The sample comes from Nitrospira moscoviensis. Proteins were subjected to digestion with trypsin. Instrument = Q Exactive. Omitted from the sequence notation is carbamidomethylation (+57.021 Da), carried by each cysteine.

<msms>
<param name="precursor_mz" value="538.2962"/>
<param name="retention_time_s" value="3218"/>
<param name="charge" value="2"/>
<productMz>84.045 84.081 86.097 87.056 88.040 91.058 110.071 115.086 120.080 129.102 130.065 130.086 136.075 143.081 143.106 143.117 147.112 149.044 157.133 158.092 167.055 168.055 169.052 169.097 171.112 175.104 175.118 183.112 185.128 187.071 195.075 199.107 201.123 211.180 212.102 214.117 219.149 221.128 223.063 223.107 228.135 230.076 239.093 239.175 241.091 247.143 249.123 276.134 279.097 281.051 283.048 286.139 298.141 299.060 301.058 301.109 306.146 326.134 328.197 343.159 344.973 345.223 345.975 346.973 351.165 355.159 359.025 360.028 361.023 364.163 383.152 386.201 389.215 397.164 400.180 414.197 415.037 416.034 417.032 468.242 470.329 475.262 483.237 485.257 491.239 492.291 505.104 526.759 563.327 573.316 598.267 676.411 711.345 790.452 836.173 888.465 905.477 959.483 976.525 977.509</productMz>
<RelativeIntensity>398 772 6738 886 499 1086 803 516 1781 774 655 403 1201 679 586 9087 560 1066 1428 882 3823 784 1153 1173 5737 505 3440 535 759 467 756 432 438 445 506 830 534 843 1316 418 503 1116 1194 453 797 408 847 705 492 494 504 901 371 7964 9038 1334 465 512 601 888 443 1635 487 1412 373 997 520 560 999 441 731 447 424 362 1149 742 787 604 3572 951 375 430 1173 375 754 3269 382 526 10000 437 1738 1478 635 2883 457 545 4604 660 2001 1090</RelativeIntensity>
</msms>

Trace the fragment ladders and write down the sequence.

Charge 2+ and m/z 538.2962 put the neutral mass of the precursor at 1074.578 Da.

y-ion series, C-terminus onward, starting at 19.018 (water plus a proton):
y1 175.118: +156.100 = R
y3 345.223: +170.105 = a gap consistent with A + V, or G + L/I
y4 492.291: +147.068 = F
y5 563.327: +71.036 = A
y6 676.411: +113.084 = L/I
y7 790.452: +114.041 = N
y8 905.477: +115.025 = D
y9 976.525: +71.048 = A
Gap between the last y ion and the whole peptide (MH+): 99.06 = V

b ladder from the N-terminus, baseline proton = 1.007:
b2 171.112: +170.105 = a gap consistent with A + V, or G + L/I
b3 286.139: +115.027 = D
b4 400.180: +114.041 = N

Combined: VADNLAF<170.105>R. These steps give only the mass of each gap. L = Leu or Ile.

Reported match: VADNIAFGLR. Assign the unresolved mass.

GL weighs 170.106, for the gap of 170.105.
The peptide's calculated mass is 1074.582 Da.

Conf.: 99%
Labelled peaks: 86.097 imm(L/I), 87.056 imm(N), 88.040 imm(D), 120.080 imm(F), 143.117 a2, 157.133 int IA-CO, 158.092 y1-NH3, 171.112 b2, 175.118 y1, 185.128 int IA, 187.071 int AD, 228.135 int NI, 230.076 int DN, 276.134 int AFG, 286.139 b3, 328.197 y3-NH3, 343.159 int DNI, 345.223 y3, 383.152 b4-NH3, 389.215 int IAFG, 400.180 b4, 414.197 int ADNI, 475.262 y4-NH3, 492.291 y4, 563.327 y5, 676.411 y6, 790.452 y7, 905.477 y8, 959.483 y9-NH3, 976.525 y9